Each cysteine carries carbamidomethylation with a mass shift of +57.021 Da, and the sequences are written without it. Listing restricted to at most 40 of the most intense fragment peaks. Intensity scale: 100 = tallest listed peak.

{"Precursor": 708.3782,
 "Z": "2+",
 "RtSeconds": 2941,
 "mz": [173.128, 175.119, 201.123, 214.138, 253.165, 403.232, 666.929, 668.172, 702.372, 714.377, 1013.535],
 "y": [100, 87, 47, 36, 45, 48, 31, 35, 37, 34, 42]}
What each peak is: 175.119 -> y1 | 403.232 -> y3 | 702.372 -> y6 | 714.377 -> b6 | 1013.535 -> b9 | 253.165 -> b2-NH3 | 173.128 -> TV-CO internal | 201.123 -> TV internal
Assignment: LRETVDALDVER, 0.90
Mods: none
Elemental formula: C59H102N18O22
Precursor error: +0.2 ppm
Intensity explained: 81%
Order taken from the database: L1-D6, A7-D9, V10-E11

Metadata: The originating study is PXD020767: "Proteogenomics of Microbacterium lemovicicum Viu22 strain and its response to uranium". In terms of species, the sample is from Microbacterium sp. LEw-1055. The sample: strain: Viu22. For digestion, trypsin was used. Instrument | Q Exactive HF.